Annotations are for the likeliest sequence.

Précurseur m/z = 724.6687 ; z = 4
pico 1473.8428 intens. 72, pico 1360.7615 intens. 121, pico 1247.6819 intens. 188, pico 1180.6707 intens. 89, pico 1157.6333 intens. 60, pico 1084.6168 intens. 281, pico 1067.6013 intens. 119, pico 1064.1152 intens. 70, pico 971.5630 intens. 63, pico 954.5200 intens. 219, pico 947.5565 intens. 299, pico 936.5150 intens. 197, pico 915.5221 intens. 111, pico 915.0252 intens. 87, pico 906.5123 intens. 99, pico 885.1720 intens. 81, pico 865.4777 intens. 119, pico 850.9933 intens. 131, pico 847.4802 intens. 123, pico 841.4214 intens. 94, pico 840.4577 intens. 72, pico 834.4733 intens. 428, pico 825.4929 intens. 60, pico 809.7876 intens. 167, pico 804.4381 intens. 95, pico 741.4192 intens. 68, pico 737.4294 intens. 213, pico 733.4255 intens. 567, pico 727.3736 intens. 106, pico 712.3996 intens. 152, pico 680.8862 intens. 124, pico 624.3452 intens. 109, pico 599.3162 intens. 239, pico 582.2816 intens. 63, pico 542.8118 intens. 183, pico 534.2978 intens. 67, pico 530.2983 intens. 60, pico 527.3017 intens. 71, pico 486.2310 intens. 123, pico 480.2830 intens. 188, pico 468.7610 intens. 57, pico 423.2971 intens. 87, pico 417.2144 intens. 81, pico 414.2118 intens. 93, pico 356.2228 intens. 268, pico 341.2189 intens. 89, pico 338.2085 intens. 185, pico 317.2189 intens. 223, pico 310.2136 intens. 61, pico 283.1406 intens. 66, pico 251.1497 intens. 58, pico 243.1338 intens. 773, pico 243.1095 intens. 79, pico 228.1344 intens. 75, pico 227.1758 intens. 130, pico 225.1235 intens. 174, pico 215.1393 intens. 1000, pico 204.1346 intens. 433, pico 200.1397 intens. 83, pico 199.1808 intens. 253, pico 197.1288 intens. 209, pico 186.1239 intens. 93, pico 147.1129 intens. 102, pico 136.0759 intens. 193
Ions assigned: y1+ at 147.1129 | y2+ at 204.1346 | y3+ at 317.2189 | y4+ at 480.2830 | y7+ at 733.4255 | y8+ at 834.4733 | y9+ at 947.5565 | y10+ at 1084.6168 | y10++ at 542.8118 | y11+ at 1247.6819 | y11++ at 624.3452 | y12+ at 1360.7615 | y12++ at 680.8862 | y13+ at 1473.8428 | y13++ at 737.4294 | y15++ at 850.9933 | y16++ at 915.0252 | y17++ at 971.5630 | y19++ at 1064.1152 | y22+++ at 809.7876 | y23+++ at 847.4802 | y24+++ at 885.1720 | b2+ at 243.1338 | b3+ at 356.2228 | b9+ at 954.5200 | b10+ at 1067.6013 | b16++ at 906.5123 | y2-H2O+ at 186.1239 | b2-H2O+ at 225.1235 | b3-H2O+ at 338.2085 | b8-H2O+ at 865.4777 | b9-H2O+ at 936.5150 | b9-H2O++ at 468.7610 | a2+ at 215.1393 | internal LL-CO at 199.1808 | internal NI-CO at 200.1397 | internal LL at 227.1758 | internal NI at 228.1344 | internal QN at 243.1095 | internal HL at 251.1497 | internal NII at 341.2189 | internal LYH at 414.2118 | internal PGVY at 417.2144 | internal ILYH at 527.3017 | internal PGVYI at 530.2983 | imm. Y at 136.0759 | y16++ M+1 at 915.5221
Possible identities:
#1 ELLIGDKNALQNIILYHLTPGVYIGK (prob. 99%)
Molecular formula: C135H219N33O37; Explained intensity: 84%; Cleavages seen: 18 of 25; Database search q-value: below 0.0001; Protein: Periostin (Postn, Q62009); Protein positions: 552-577; Protein's organism: Mus musculus; Observed mass: 2894.646 Da; Residues the ladder does not order: E1-L2, G5-K7, N8-A9, N12-I13, P20-V22

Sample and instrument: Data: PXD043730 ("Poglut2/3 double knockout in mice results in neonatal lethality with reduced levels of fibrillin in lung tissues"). Sample origin: Mus musculus. Proteins were cut into peptides with trypsin. MS instrument: Q Exactive | fragmentation: HCD.